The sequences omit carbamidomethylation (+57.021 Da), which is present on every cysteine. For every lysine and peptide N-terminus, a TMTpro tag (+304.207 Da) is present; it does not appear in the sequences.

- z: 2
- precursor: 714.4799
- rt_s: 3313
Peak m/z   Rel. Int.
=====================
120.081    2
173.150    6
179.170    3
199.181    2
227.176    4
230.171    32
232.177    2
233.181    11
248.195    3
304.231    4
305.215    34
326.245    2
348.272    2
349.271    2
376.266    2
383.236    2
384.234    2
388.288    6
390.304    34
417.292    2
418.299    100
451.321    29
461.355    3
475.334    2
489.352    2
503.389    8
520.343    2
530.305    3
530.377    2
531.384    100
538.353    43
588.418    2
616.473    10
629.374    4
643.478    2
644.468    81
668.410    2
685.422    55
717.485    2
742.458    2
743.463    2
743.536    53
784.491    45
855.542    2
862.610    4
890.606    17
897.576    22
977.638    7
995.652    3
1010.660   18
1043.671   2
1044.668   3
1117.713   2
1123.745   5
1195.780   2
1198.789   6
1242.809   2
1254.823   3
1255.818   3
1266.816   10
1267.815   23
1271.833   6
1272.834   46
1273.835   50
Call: LLIVFSK, probability 50%; alternatively ILLVFSK, probability 50%
Peak labels, taking the likeliest candidate: 120.08 imm F, 199.18 internal LI-CO, 227.18 internal LI, 305.22 cleaved tag, 326.25 internal LIV, 384.23 y4-NH3++, 390.30 a1, 418.30 b1, 451.32 y1, 503.39 a2, 520.34 y2-H2O, 531.38 b2, 538.35 y2, 616.47 a3, 644.47 b3, 685.42 y3, 743.54 b4, 784.49 y4, 862.61 a5, 890.61 b5, 897.58 y5, 977.64 b6, 1010.66 y6

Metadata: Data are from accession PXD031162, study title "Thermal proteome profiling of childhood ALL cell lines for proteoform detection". The sample originates from Homo sapiens. The digestion used trypsin. Instrument used: Q Exactive HF. Fragmentation used: HCD.